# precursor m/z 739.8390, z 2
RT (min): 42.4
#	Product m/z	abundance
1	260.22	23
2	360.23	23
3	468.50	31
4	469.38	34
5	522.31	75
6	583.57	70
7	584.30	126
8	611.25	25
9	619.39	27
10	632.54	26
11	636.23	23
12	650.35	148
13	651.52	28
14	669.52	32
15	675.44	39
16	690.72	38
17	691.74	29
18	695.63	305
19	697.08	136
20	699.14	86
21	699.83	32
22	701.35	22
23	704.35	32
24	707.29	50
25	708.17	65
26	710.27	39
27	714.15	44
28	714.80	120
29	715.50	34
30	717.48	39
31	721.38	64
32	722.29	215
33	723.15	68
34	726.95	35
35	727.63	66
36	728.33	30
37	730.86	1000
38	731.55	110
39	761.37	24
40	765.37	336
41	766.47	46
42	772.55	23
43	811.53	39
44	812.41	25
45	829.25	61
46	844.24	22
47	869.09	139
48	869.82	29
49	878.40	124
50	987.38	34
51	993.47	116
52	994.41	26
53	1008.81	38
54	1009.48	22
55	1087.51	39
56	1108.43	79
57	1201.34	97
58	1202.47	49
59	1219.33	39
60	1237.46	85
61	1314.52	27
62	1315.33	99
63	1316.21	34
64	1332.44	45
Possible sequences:
#1 QLEDDLDQM[Oxidation]DIK, almost certain, 99%
PTMs: oxidation on M9
Formula: C60H99N15O26S
Explained intensity: 48%
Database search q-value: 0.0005
Measured neutral mass: 1477.663 Da
Order taken from the database: Q1-L2, M9-D10, I11-K12
Peak identities: p-H2O^2 at 730.86; y(6) at 765.37; y(5) at 650.35; b(5)-NH3 at 584.30; y(7) at 878.40; y(8) at 993.47; b(10)-H2O at 1201.34; y(10) at 1237.46; y(9) at 1108.43; y(4) at 522.31; b(7) at 829.25; y(6) iso1 at 766.47; b(9)-NH3 at 1087.51; y(5) iso1 at 651.52; b(11)-H2O at 1314.52; y(10)^2 at 619.39; y(8) iso1 at 994.41; y(2) at 260.22

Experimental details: The sample under study is from Magallana gigas. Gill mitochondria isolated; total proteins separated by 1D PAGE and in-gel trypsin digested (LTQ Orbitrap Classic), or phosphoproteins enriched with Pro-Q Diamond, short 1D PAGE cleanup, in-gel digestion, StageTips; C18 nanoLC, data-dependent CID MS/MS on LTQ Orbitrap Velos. Recorded for this sample: material: gill mitochondria. The proteins had been digested by trypsin. Ions fragmented via CID. The fragment scans are low resolution (about ±0.5 m/z).